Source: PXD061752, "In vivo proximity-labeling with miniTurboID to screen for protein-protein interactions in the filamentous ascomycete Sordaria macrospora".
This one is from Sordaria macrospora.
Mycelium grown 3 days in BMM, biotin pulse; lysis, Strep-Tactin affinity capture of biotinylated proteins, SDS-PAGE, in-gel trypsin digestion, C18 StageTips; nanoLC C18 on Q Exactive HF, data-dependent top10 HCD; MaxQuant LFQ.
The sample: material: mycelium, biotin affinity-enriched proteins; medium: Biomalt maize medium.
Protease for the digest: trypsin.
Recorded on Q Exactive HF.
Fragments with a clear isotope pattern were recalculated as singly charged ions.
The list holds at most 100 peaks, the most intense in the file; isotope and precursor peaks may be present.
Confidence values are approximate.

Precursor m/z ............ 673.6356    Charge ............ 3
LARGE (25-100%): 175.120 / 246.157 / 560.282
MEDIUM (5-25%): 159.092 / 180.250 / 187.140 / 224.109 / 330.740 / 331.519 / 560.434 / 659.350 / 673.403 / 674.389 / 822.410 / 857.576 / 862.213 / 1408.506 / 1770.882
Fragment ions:
175.120  y1 +R
246.157  y2 +A
560.282  y5 +DAQ
Proposed peptide: NAPEDDQVDFNLTDAQAR (confidence 60%)
Observed mass: 2017.885 Da